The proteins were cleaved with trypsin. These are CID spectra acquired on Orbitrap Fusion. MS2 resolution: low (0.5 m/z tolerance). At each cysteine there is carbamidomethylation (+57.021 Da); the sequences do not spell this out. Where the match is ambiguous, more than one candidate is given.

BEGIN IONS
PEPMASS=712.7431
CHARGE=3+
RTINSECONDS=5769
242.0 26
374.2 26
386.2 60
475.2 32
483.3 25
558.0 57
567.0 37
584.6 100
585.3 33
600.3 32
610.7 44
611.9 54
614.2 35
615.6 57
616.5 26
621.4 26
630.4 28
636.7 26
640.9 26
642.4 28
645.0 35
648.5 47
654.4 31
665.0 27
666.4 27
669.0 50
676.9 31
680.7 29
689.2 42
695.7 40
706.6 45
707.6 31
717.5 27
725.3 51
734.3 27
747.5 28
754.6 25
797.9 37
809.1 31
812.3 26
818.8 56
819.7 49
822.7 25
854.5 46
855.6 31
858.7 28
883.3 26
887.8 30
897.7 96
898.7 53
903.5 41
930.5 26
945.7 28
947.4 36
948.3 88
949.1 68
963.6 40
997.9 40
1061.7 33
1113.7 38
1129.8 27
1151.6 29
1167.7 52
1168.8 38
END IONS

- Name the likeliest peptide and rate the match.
  AAVTSAQVIKPPLIFVDPNR 99%

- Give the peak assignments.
  242.0 [b3] | 374.2 [y6^2] | 386.2 [y3] | 483.3 [b6-18 or y4-18] | 584.6 [y10^2] | 600.3 [y5] | 648.5 [y11^2] | 689.2 [y19^3] | 695.7 [b14^2] | 747.5 [y6] | 754.6 [y13^2] | 818.8 [y14^2 or b16^2] | 897.7 [y16^2] | 948.3 [y17^2] | 997.9 [y18^2] | 1167.7 [y10] | 1168.8 [y10 isotope]

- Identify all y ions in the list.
  y3, y5, y6, y10, y11, y13, y16, y17, y18 and y19.

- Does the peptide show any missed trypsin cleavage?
  Missed cleavages: none.

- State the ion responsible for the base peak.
  m/z 584.6 is identified as y10^2, representing the last 10 residues (PPLIFVDPNR), charge 2+.